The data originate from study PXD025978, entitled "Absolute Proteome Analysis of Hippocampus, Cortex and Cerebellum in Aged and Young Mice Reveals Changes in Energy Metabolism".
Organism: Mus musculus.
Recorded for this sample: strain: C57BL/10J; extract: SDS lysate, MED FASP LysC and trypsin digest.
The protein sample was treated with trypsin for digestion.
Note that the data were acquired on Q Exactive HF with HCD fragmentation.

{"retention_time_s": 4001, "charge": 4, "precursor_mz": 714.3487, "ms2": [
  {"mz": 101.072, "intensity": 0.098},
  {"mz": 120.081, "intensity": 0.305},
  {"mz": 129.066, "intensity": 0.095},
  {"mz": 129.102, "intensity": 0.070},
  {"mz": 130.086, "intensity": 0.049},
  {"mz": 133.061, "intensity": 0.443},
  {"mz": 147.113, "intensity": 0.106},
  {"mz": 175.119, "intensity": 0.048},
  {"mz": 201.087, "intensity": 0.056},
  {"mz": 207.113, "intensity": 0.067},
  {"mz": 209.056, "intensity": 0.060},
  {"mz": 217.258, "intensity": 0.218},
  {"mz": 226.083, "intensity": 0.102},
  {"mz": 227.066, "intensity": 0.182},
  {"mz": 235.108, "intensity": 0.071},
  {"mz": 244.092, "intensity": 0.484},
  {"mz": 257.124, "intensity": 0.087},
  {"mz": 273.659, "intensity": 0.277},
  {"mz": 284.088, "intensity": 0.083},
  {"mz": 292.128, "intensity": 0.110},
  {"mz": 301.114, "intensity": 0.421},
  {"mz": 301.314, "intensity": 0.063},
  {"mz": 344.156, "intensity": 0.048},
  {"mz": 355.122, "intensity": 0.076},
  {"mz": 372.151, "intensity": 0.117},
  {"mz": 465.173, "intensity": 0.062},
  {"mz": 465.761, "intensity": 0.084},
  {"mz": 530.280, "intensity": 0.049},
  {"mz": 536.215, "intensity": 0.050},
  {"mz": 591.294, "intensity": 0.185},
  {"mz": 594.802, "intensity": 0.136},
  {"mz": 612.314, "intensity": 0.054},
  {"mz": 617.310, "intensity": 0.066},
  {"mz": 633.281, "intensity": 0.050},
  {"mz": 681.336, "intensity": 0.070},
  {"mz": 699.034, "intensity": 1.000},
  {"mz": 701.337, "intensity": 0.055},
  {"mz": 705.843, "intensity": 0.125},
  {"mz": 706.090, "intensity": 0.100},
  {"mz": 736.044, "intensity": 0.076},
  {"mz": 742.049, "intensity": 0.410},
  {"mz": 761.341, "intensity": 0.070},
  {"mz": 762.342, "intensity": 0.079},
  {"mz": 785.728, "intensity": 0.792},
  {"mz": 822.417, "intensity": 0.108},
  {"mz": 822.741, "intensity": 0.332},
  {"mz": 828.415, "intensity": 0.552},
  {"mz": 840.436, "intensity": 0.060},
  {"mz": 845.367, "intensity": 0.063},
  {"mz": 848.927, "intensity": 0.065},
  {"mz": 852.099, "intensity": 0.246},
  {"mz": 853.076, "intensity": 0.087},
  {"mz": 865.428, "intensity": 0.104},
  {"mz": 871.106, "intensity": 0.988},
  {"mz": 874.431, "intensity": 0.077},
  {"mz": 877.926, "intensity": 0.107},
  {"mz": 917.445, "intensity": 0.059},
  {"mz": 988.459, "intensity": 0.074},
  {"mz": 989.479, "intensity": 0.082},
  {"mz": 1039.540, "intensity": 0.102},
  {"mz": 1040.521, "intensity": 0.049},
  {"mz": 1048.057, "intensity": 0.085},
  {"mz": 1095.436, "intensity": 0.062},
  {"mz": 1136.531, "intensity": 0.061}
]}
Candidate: DQGAQMEPLLPTRNDEEAVVDRGGTR
Conf.: 90%
Modified residues: none; Elemental formula: C116H192N38O44S; Calculated mass: 2853.3675 Da; Error: -0.6 ppm; Explained intensity: 65%; Backbone bonds with an ion: 12 of 25; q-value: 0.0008; Protein match: Sodium-driven chloride bicarbonate exchanger (Slc4a10, Q5DTL9); Neutral mass: 2853.366 Da
Marked peaks:
m/z 175.119: y1
m/z 273.659: y5²⁺
m/z 465.761: y9²⁺
m/z 530.280: y10²⁺
m/z 594.802: y11²⁺
m/z 591.294: y16³⁺
m/z 1048.057: y19²⁺
m/z 699.034: y19³⁺
m/z 742.049: y20³⁺
m/z 785.728: y21³⁺
m/z 828.415: y22³⁺
m/z 852.099: y23³⁺
m/z 871.106: y24³⁺
m/z 244.092: b2
m/z 301.114: b3
m/z 372.151: b4
m/z 877.926: y16-NH3²⁺
m/z 1039.540: y19-NH3²⁺
m/z 226.083: b2-H2O
m/z 227.066: b2-NH3
m/z 284.088: b3-NH3
m/z 355.122: b4-NH3
m/z 344.156: a4
m/z 129.066: internal-GA
m/z 201.087: internal-EA
m/z 257.124: internal-QGA
m/z 101.072: imm. Q